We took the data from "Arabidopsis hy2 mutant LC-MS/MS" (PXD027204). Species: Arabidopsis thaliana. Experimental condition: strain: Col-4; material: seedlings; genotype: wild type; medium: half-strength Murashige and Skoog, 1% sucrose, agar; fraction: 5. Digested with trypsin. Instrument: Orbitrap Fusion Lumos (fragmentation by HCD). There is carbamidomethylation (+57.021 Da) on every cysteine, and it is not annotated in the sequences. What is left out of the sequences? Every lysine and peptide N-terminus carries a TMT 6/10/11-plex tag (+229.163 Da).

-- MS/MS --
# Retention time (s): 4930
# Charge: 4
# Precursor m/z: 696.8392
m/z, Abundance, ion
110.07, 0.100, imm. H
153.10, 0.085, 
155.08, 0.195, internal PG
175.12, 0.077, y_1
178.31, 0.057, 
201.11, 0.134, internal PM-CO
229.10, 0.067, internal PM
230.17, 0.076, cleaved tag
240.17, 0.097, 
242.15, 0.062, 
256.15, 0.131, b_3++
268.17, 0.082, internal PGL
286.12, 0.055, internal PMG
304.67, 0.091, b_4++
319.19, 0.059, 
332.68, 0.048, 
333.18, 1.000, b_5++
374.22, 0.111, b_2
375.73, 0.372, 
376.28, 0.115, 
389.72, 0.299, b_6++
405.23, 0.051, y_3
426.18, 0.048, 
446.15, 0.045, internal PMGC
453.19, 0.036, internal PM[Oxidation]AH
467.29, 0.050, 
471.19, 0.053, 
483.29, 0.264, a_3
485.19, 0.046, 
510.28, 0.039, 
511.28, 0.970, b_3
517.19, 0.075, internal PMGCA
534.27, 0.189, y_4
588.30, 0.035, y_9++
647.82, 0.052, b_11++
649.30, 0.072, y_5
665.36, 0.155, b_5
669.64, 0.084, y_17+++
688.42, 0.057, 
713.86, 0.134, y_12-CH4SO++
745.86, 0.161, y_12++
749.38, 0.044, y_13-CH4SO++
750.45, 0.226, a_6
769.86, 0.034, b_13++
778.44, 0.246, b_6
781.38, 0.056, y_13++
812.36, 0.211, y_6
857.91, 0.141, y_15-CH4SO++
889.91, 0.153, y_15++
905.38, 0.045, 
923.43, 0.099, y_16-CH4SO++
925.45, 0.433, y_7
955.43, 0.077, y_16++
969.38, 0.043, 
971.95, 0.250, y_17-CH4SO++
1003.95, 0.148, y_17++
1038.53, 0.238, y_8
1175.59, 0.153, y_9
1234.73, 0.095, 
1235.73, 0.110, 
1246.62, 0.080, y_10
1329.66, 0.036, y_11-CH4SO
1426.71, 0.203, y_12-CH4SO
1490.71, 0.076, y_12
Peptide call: SGHPGLPMGCAPM[Oxidation]AHILYDEVMR (confidence 0.99)
Modifications: oxidation on M13 | Formula: C117[13C]4H191N32[15N]O34S4 | Precursor mass error: +2.1 ppm | Intensity explained: 84% | Precursor neutral mass: 2783.328 Da | Stretches of unproven order: S1-G2, G9-C10, P12-M13, V21-M22